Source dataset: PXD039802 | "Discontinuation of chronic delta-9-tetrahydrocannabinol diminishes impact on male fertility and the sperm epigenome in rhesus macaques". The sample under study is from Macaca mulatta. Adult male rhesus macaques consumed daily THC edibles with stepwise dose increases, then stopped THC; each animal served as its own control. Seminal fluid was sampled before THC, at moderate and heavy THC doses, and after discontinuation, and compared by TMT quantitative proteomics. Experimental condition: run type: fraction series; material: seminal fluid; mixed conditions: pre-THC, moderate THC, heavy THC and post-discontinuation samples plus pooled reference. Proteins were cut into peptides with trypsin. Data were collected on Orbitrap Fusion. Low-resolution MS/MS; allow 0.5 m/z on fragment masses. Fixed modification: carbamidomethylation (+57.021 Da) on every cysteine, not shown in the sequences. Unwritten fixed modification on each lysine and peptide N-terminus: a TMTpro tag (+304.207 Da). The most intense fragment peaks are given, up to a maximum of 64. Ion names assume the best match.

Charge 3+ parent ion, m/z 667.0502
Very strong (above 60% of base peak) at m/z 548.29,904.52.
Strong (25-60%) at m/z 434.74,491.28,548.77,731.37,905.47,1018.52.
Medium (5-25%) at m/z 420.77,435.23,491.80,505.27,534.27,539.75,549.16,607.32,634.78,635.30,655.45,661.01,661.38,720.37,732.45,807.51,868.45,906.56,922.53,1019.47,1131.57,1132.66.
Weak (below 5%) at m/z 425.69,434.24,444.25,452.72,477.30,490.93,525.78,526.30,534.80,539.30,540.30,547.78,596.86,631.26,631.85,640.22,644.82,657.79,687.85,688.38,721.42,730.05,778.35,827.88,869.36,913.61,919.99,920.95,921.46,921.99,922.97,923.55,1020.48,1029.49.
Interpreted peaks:
548.29 → b7(2+)
904.52 → y8
434.74 → b5(2+)
1018.52 → y9
491.28 → b6(2+)
731.37 → b4
905.47 → y8 iso1
1019.47 → y9 iso1
539.75 → b7-NH3(2+) or b7-H2O(2+)
1131.57 → y10
661.38 → precursor-H2O(3+)
634.78 → y11(2+)
868.45 → b5
1132.66 → y10 iso1
607.32 → y5
720.37 → y6
732.45 → b4 iso1
807.51 → y7
505.27 → b2
596.86 → b8(2+)
477.30 → a2
827.88 → b12(2+)
721.42 → y6 iso1
444.25 → y4
869.36 → b5 iso1
452.72 → y8(2+)
778.35 → b11(2+)
Assignment: LSPEHLNPSIYVGLR, confident
Chemical formula: C85[13C]7H148N22[15N]2O25
Monoisotopic mass: 1998.1223 Da
Error: +3.2 ppm
Share of listed intensity explained: 74%
Bonds covered: 10 of 14
Order not shown by the fragments: L1-S2, P3-E4, G13-R15